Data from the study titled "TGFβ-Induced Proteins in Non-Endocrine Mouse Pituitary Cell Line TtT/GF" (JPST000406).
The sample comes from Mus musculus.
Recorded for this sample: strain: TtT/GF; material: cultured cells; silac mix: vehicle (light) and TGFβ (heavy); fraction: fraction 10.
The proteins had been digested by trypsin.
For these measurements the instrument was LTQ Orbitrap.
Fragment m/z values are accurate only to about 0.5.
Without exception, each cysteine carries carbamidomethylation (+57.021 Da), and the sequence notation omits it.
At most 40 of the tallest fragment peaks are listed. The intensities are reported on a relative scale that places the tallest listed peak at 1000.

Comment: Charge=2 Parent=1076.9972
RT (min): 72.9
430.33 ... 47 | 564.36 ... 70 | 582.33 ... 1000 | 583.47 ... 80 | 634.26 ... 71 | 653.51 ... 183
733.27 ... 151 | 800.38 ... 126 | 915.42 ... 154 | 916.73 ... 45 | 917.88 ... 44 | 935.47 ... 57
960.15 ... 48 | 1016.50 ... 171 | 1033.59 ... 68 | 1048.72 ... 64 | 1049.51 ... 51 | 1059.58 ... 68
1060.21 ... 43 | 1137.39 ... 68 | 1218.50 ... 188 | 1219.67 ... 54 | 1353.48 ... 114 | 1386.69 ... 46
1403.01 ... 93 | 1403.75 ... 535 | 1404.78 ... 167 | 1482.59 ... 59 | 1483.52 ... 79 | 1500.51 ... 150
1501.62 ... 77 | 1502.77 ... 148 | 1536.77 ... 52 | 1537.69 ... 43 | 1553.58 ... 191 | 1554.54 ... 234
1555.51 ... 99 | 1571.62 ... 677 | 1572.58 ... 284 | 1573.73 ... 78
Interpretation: YAACNAVGQMATDFAPGFQK[Label:13C(6)]
Confidence: 99%
PTMs: a heavy SILAC label on K20
Precursor mass error: -0.7 ppm
Intensity explained: 88%
Protein match: Importin-5 (Ipo5, Q8BKC5)
Location: 417-436
Organism: Mus musculus
Precursor neutral mass: 2151.980 Da
Order taken from the database: Y1-A2, A3-A6, G8-Q9, M10-A11, P16-K20
Assignments: 582.33 -> y5+, 653.51 -> y6+, 800.38 -> y7+, 915.42 -> y8+, 1016.50 -> y9+, 1218.50 -> y11+, 1403.75 -> y13+, 1502.77 -> y14+, 960.15 -> y18++, 935.47 -> b9+, 1137.39 -> b11+, 1353.48 -> b13+, 1500.51 -> b14+, 1571.62 -> b15+, 564.36 -> y5-H2O+, 1386.69 -> y13-NH3+, 634.26 -> b6-NH3+, 733.27 -> b7-NH3+, 1482.59 -> b14-H2O+, 1483.52 -> b14-NH3+, 1553.58 -> b15-H2O+, 1554.54 -> b15-NH3+, 583.47 -> y5+ isotope, 1219.67 -> y11+ isotope, 1404.78 -> y13+ isotope, 1501.62 -> b14+ isotope, 1555.51 -> b15-NH3+ isotope, 1572.58 -> b15+ isotope